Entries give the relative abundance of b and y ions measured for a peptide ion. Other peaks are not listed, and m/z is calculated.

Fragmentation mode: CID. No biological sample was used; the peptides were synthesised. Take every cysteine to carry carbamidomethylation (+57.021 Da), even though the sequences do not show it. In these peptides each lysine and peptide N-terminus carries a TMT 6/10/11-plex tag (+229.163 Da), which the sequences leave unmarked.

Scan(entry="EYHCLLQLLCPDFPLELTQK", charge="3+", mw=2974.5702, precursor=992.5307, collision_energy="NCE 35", x=np.array([376.276,410.186,466.729,504.334,522.276,523.271,529.326,587.300,602.861,605.382,643.842,659.335,660.374,700.384,708.900,718.466,780.399,788.916,819.366,828.926,845.458,847.509,886.439,902.000,932.450,959.973,960.593,966.029,1022.571,1045.534,1057.646,1065.042,1079.113,1129.563,1159.129,1173.592,1186.105,1204.714,1236.629,1286.677,1300.658,1309.190,1319.741,1399.760,1416.794,1559.791,1576.824,1656.844,1689.908,1802.992]), rel_int=np.array([0.321,0.038,0.094,0.094,0.019,0.189,0.076,0.679,0.038,0.151,1.000,0.076,0.038,0.415,0.528,0.113,0.472,0.283,0.038,0.076,0.057,0.132,0.245,0.226,0.094,0.773,0.396,0.038,0.038,0.151,0.415,0.038,0.019,0.076,0.019,0.151,0.226,0.151,0.113,0.094,0.170,0.038,0.038,0.189,0.736,0.094,0.264,0.038,0.094,0.019]), label=["y1","b4(2+)","b5(2+)","y2","b2","b6(2+)","y7(2+)","b7(2+)","y8(2+)","y3","b8(2+)","b3","y9(2+)","b9(2+)","y10(2+)","y4","b10(2+)","y11(2+)","b4","b11(2+)","y12(2+)","y5","b12(2+)","y13(2+)","b5","b13(2+)","y6","y14(2+)","y15(2+)","b6","y7","b15(2+)","y16(2+)","b16(2+)","y17(2+)","b7","b17(2+)","y8","b18(2+)","b8","b19(2+)","y19(2+)","y9","b9","y10","b10","y11","b11","y12","y13"])

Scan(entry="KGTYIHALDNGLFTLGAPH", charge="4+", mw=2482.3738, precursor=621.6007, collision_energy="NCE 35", x=np.array([247.640,253.130,324.167,371.698,381.188,386.906,410.585,448.280,454.784,486.622,494.272,511.326,524.636,525.947,543.644,579.855,581.338,595.320,630.361,664.044,671.916,701.738,720.745,729.429,742.388,744.424,745.497,776.775,786.451,814.962,855.472,871.504,912.494,945.038,1026.537,1141.564]), rel_int=np.array([0.010,0.110,0.010,0.010,0.110,0.080,0.110,0.050,0.020,0.220,0.080,0.090,0.160,0.010,1.000,0.150,0.460,0.170,0.140,0.120,0.020,0.040,0.240,0.070,0.260,0.110,0.010,0.020,0.020,0.110,0.050,0.170,0.030,0.040,0.020,0.020]), label=["y5(2+)","y2","y3","y7(2+)","y4","b6(3+)","b7(3+)","b8(3+)","b4(2+)","b9(3+)","y5","b5(2+)","b10(3+)","y15(3+)","b11(3+)","b6(2+)","b12(3+)","y6","b13(3+)","b14(3+)","b8(2+)","b15(3+)","b16(3+)","b9(2+)","y7","b17(3+)","b3","b18(3+)","b10(2+)","b11(2+)","y8","b12(2+)","y9","b13(2+)","y10","y11"])

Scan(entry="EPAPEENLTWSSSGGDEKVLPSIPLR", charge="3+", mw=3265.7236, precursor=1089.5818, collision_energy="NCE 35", x=np.array([359.213,385.256,456.266,498.340,527.303,585.372,626.421,682.425,690.942,748.456,753.398,776.967,795.509,805.477,848.993,882.441,892.509,894.577,936.025,996.484,1029.065,1109.568,1136.131,1187.084,1193.152,1210.615,1236.618,1251.835,1257.674,1293.160,1341.687,1370.721,1380.878,1385.203,1396.695,1406.240,1441.745,1454.766,1483.727,1495.905,1546.813,1552.926,1570.759,1609.948,1657.791,1696.979,1784.011,1871.044,1886.861]), rel_int=np.array([0.120,0.060,0.030,0.020,0.090,0.010,0.120,0.400,0.290,0.020,0.050,0.030,0.130,0.060,0.050,0.060,0.060,0.050,0.060,0.070,0.070,0.050,0.020,0.060,0.080,0.050,0.210,0.030,0.090,0.200,0.010,0.280,0.080,0.040,0.020,0.030,0.130,1.000,0.020,0.020,0.090,0.020,0.020,0.040,0.010,0.030,0.030,0.050,0.130]), label=["b1","y3","b2","y4","b3","y5","y9(2+)","y6","y10(2+)","y11(2+)","b5","y12(2+)","y7","y13(2+)","y14(2+)","b6","y15(2+)","y8","y16(2+)","b7","y17(2+)","b8","y19(2+)","b18(2+)","y20(2+)","b9","b19(2+)","y9","y21(2+)","b20(2+)","b21(2+)","y23(2+)","y10","b22(2+)","b10","y24(2+)","b23(2+)","y25(2+)","b11","y11","b25(2+)","y12","b12","y13","b13","y14","y15","y16","b16"])

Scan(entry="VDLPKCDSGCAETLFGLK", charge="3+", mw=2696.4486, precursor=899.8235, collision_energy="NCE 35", x=np.array([329.239,376.276,444.266,489.360,506.334,546.381,557.350,586.349,634.350,643.863,654.402,687.379,693.450,715.889,795.905,806.534,831.423,843.905,907.581,946.468,1003.010,1011.660,1022.534,1036.624,1071.060,1076.545,1105.055,1107.661,1127.602,1161.597,1171.691,1185.116,1267.692,1286.718,1324.713,1411.745,1430.771,1526.772,1686.803]), rel_int=np.array([0.060,0.150,0.490,0.050,0.030,0.250,0.120,0.040,0.010,1.000,0.010,0.040,0.350,0.050,0.150,0.150,0.160,0.090,0.120,0.260,0.270,0.020,0.020,0.080,0.350,0.210,0.160,0.080,0.640,0.110,0.020,0.170,0.020,0.050,0.030,0.240,0.010,0.020,0.010]), label=["b1","y1","b2","y2","b5(2+)","y3","b3","b6(2+)","y9(2+)","b7(2+)","b4","b8(2+)","y4","b9(2+)","b10(2+)","y5","b11(2+)","y13(2+)","y6","b13(2+)","b14(2+)","b5","y14(2+)","y7","y15(2+)","b15(2+)","b16(2+)","y8","y16(2+)","b17(2+)","b6","y17(2+)","y9","b7","y10","y11","b9","y12","y13"])

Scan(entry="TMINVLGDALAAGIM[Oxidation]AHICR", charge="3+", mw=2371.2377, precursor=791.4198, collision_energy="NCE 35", x=np.array([331.218,335.150,402.186,448.234,458.728,462.258,487.239,522.758,558.276,575.342,585.293,614.818,650.337,656.330,689.385,707.850,736.361,803.365,899.459,901.538,916.449,958.559,963.013,973.471,1019.555,1021.521,1044.508,1073.586,1099.570,1115.545,1144.623,1228.629,1257.707,1328.745,1399.782,1471.714]), rel_int=np.array([0.034,0.172,0.069,0.241,0.069,0.138,0.241,0.207,0.241,0.241,0.379,0.103,0.138,0.483,1.000,0.069,0.138,0.310,0.069,0.345,0.207,0.138,0.448,0.965,0.345,0.034,0.689,0.276,0.207,0.517,0.414,0.103,0.138,0.138,0.103,0.034]), label=["b1","y2","y6(2+)","y3","y7(2+)","b2","y8(2+)","y9(2+)","y10(2+)","b3","y4","y11(2+)","y12(2+)","y5","b4","y13(2+)","y14(2+)","y6","y17(2+)","b6","y7","b7","b17(2+)","y8","b18(2+)","y19(2+)","y9","b8","b19(2+)","y10","b9","y11","b10","b11","b12","y14"])

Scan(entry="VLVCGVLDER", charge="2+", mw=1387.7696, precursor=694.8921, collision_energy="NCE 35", x=np.array([304.162,329.239,419.188,442.323,532.273,541.391,688.362,701.422,758.443,848.393,857.512,947.461,970.596,1060.546,1085.623,1214.665]), rel_int=np.array([0.640,0.110,0.010,0.110,0.020,0.130,0.030,0.030,0.050,0.090,0.130,0.090,0.080,0.190,1.000,0.080]), label=["y2","b1","y3","b2","y4","b3","y6","b4","b5","y7","b6","y8","b7","y9","b8","b9"])

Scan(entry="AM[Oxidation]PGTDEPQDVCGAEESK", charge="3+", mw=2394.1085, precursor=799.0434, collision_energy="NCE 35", x=np.array([301.207,376.276,425.229,448.243,463.308,505.245,545.295,554.779,592.350,602.317,612.292,676.322,703.365,721.393,724.848,789.369,792.430,818.392,846.883,849.452,897.407,947.434,974.444,1009.482,1044.487,1047.962,1108.551,1172.546,1223.578,1287.572,1351.636,1386.641,1546.672,1674.730]), rel_int=np.array([0.049,0.642,0.012,0.358,0.901,0.247,0.025,0.037,0.667,0.049,0.074,0.037,0.222,0.593,0.605,0.037,0.062,0.185,0.025,0.457,0.025,1.000,0.123,0.642,0.025,0.012,0.025,0.099,0.025,0.099,0.012,0.568,0.074,0.037]), label=["b1","y1","y6(2+)","b2","y2","y7(2+)","b3","y8(2+)","y3","b4","y9(2+)","y10(2+)","b5","y4","y11(2+)","y12(2+)","y5","b6","y13(2+)","y6","y14(2+)","b7","y16(2+)","y7","b8","y17(2+)","y8","b9","y9","b10","y10","b11","b12","b14"])

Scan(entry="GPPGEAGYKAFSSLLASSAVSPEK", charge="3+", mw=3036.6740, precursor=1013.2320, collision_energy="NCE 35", x=np.array([376.276,384.244,505.318,538.319,602.371,658.374,667.361,689.403,693.893,738.398,752.925,767.427,788.472,795.420,810.943,854.459,859.509,861.977,911.001,946.541,958.483,967.543,1003.062,1033.573,1040.606,1046.578,1090.094,1104.610,1122.138,1125.612,1150.649,1175.146,1186.167,1217.694,1218.662,1250.689,1267.189,1279.199,1315.741,1327.726,1330.778,1331.710,1376.252,1386.778,1417.810,1504.842,1533.847,1651.910,1722.948]), rel_int=np.array([0.150,0.010,0.030,0.010,0.550,0.100,0.100,0.660,0.100,0.040,0.040,0.230,0.350,0.030,0.120,0.210,0.220,0.010,0.890,0.240,0.070,0.640,0.040,0.400,0.020,0.250,0.140,0.360,0.020,0.290,0.030,1.000,0.130,0.210,0.880,0.010,0.020,0.020,0.030,0.080,0.050,0.160,0.170,0.020,0.050,0.050,0.020,0.020,0.020]), label=["y1","b2","y2","b4","y3","b9(2+)","b5","y4","b10(2+)","b6","y13(2+)","b11(2+)","y5","b7","b12(2+)","b13(2+)","y6","y15(2+)","b14(2+)","y7","b8","b15(2+)","b16(2+)","y8","y16(2+)","b17(2+)","b18(2+)","y9","y17(2+)","b19(2+)","y18(2+)","b20(2+)","y19(2+)","y10","b21(2+)","y20(2+)","b22(2+)","y21(2+)","b9","y22(2+)","y11","b23(2+)","y23(2+)","b10","y12","y13","b11","y14","y15"])